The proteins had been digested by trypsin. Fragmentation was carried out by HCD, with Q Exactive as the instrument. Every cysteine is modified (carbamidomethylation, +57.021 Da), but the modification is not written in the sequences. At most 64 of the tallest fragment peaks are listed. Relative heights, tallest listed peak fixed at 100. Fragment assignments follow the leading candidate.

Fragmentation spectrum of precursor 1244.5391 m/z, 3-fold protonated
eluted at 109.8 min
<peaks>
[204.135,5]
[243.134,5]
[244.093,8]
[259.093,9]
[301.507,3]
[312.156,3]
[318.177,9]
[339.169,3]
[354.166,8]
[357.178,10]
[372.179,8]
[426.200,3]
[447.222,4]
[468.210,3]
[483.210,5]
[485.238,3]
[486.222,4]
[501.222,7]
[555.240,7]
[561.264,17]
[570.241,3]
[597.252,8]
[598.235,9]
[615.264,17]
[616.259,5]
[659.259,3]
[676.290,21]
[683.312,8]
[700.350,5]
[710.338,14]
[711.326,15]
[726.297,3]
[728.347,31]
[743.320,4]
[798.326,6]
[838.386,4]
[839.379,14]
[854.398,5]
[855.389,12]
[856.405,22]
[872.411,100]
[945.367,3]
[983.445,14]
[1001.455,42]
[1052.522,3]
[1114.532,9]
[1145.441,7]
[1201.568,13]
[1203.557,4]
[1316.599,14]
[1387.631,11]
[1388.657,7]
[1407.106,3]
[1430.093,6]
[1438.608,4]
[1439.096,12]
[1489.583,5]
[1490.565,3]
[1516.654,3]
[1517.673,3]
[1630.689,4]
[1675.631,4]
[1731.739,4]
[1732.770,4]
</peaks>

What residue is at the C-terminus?
K = lysine.

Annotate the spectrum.
204.135: y2, 318.177: y3, 447.222: y4, 561.264: y5, 676.290: y6, 872.411: y8, 1001.455: y9, 1114.532: y10, 1201.568: y11, 1316.599: y12, 1387.631: y13, 1438.608: y26++, 259.093: b2, 372.179: b3, 501.222: b4, 615.264: b5, 728.347: b6, 856.405: b7, 1052.522: b9, 659.259: y6-NH3, 854.398: y8-H2O, 855.389: y8-NH3, 983.445: y9-H2O, 1430.093: y26-NH3++, 354.166: b3-H2O, 483.210: b4-H2O, 597.252: b5-H2O, 598.235: b5-NH3, 710.338: b6-H2O, 711.326: b6-NH3, 838.386: b7-H2O, 839.379: b7-NH3, 700.350: a6, 243.134: int(EI), 244.093: int(EN), 312.156: int(PVD), 339.169: int(IEN-H2O), 357.178: int(IEN), 426.200: int(PVDN), 485.238: int(ENIQ), 486.222: int(EIEN), 555.240: int(PVDNE)

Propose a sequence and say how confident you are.
EEIENIQPVDNEQDM(+15.99)AETNEADSIEPVDNENGK
Estimated confidence: very high, 99%

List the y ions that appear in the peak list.
y2, y3, y4, y5, y6, y8, y9, y10, y11, y12, y13 and y26.